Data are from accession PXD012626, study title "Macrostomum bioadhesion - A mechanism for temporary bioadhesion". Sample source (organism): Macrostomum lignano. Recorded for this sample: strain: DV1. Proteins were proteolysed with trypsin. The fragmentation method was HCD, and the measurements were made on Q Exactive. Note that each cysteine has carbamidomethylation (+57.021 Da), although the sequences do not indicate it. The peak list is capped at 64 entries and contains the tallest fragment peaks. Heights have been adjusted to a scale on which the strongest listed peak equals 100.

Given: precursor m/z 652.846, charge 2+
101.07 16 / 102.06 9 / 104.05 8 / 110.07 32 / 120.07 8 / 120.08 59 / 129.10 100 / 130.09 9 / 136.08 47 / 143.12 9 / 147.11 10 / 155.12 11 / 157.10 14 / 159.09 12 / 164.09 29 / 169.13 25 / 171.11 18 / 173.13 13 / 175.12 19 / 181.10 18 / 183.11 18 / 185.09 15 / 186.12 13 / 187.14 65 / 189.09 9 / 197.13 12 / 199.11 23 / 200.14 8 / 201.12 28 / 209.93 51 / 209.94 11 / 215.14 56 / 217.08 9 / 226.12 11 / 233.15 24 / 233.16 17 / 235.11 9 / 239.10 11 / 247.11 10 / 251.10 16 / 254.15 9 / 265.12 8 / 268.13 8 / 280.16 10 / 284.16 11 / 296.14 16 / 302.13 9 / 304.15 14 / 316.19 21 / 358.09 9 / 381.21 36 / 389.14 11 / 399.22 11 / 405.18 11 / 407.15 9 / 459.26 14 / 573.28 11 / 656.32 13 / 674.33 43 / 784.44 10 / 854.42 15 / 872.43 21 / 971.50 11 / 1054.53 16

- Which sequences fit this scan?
  KMGANATPTVTLT
Certainty: 99%

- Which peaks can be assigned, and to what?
  102.06 [y1-H2O] | 104.05 [imm(M)] | 120.07 [y1] | 215.14 [y2-H2O] | 233.15 [y2] | 316.19 [y3-H2O] | 399.22 [internal TPTV] | 573.28 [b6] | 656.32 [b7-H2O] | 674.33 [b7] | 854.42 [b9-H2O] | 872.43 [b9] | 971.50 [b10] | 1054.53 [b11-H2O]

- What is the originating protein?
  Uncharacterized protein (BOX15_Mlig028927g1, A0A267FP66), residues 34 to 46 (shared; other genes: 1).

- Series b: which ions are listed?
  b6, b7, b9 and b10.

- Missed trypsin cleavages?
  1, on the C-terminal side of K1.

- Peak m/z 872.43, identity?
  m/z 872.43 is labelled b9, which refers to the first 9 residues (KMGANATPT), charge 1+.